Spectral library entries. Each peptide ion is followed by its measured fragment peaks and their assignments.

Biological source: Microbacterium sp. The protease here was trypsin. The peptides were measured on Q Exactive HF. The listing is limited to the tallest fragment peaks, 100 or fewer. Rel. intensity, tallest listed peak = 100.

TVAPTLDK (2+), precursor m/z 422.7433
173.128 , 100 (a2)
201.123 , 27 (b2)
644.363 , 23 (y6)
115.087 , 20
86.097 , 20 (imm. L/I)
573.324 , 15 (y5)
72.081 , 11 (imm. V)
143.081 , 10
143.118 , 10 (int VA-CO)
101.071 , 8
129.102 , 8 (y1-H2O)
270.143 , 4 (int APT)
498.255 , 4
175.119 , 4
476.273 , 3 (y4)
302.571 , 3
147.112 , 3 (y1)
213.329 , 3
632.333 , 3
262.140 , 3 (y2)
128.107 , 3
70.066 , 3 (imm. P)
171.113 , 3 (int VA)
185.164 , 3
87.056 , 3
130.086 , 3 (y1-NH3)
74.061 , 2 (a1)
136.075 , 2
375.222 , 2 (y3)
512.749 , 2
How sure: 0.99

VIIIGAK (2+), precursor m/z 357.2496
185.165 , 100 (a2)
86.097 , 90 (imm. L/I)
72.081 , 65 (imm. V)
501.338 , 64 (y5)
275.171 , 52 (y3)
388.256 , 31 (y4)
213.160 , 28 (b2)
147.112 , 22 (y1)
199.181 , 16 (int II-CO)
129.102 , 15 (y1-H2O)
227.176 , 11 (int II)
614.424 , 11 (y6)
284.197 , 10 (int IIG)
327.240 , 6
218.150 , 6 (y2)
130.087 , 4 (y1-NH3)
84.081 , 4 (imm. K-NH3)
72.086 , 3
212.726 , 3
111.824 , 3
How sure: 0.99